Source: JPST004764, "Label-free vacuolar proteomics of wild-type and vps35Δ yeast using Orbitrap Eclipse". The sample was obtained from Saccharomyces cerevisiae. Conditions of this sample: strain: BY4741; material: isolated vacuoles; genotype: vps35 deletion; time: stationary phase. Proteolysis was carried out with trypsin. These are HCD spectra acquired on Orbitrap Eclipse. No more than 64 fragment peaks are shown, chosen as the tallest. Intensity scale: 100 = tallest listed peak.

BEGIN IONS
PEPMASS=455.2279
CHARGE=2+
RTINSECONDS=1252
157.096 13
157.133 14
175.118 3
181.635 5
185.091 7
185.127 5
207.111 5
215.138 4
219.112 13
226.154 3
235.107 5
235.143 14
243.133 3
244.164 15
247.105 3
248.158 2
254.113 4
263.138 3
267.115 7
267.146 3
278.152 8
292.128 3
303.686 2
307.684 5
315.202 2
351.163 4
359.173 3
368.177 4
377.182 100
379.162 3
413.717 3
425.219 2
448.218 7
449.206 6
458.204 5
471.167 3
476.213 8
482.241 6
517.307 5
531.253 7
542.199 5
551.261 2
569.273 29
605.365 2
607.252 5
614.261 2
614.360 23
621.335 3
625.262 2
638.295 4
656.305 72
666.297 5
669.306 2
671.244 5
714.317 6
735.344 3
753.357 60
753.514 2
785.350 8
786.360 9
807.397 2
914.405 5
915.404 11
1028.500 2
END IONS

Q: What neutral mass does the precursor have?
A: Applying (m/z − 1.00728) × 2 yields 908.441 Da.

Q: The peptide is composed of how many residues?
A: 9 residues.

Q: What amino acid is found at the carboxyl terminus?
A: Lysine, i.e. K.

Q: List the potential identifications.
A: GVPSSGFMK
Confidence: almost certain, 99%

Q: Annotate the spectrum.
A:
y2 278.152
y3 425.219
y4 482.241
y5 569.273
y6 656.305
y7 753.357
y7^2 377.182
b2 157.096
y5-H2O 551.261
y6-H2O 638.295
y7-H2O 735.344
y7-H2O^2 368.177
a3 226.154
PS internal 185.091
SGF internal 292.128
SSGF internal 379.162
PSSGF internal 476.213
PSSGFM internal 607.252

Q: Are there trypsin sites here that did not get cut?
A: No missed cleavages.

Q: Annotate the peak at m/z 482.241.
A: The m/z 482.241 peak is y4, meaning the last 4 residues (GFMK), charge 1+.

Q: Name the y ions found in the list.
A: y2, y3, y4, y5, y6 and y7.

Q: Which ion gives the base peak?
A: The signal at m/z 377.182 corresponds to y7^2, namely the last 7 residues (PSSGFMK), charge 2+.